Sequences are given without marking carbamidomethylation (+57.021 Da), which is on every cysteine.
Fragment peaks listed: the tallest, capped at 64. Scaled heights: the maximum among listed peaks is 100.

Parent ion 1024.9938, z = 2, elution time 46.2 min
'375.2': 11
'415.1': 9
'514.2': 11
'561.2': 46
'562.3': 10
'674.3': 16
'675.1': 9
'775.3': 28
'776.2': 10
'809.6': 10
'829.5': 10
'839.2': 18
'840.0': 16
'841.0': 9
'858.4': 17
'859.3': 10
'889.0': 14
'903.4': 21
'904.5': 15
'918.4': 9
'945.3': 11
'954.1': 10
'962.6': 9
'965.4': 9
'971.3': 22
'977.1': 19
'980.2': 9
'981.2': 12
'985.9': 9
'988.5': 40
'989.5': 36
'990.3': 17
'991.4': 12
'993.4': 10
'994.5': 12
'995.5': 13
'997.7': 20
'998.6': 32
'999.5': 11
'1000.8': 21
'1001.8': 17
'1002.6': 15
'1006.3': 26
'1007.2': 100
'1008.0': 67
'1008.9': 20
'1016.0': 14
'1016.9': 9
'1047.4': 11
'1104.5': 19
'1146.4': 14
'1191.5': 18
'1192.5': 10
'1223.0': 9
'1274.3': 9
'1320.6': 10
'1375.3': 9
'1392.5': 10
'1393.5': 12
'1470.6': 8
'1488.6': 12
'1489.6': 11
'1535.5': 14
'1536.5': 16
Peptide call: DVEAVSQESGGSGATLGESLR
Confidence: 99%
Mods: none | Elemental formula: C82H137N25O36 | Calculated monoisotopic mass: 2047.9658 Da | Error: +3.5 ppm | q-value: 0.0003 | Observed mass: 2047.973 Da | Order not fixed by the main ion series: D1-A4, S6-Q7, G11-S12, G13-A14, G17-E18, S19-R21
Peak assignments: y3 375.2, b4 415.1, b5 514.2, y5 561.2, y5+i 562.3, y6 674.3, y6+i 675.1, y7 775.3, y7+i 776.2, b8 858.4, b8+i 859.3, y9 903.4, y9+i 904.5, b9 945.3, parent-H2O(2+) 1016.0, y11 1047.4, y12 1104.5, b12 1146.4, y13 1191.5, y13+i 1192.5, y14 1320.6, b16-H2O 1470.6, b16 1488.6, b16+i 1489.6

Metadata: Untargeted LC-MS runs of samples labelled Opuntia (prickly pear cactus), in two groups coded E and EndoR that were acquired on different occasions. Cleavage enzyme: trypsin. The data were collected using CID fragmentation. Low-resolution MS/MS; allow 0.5 m/z on fragment masses.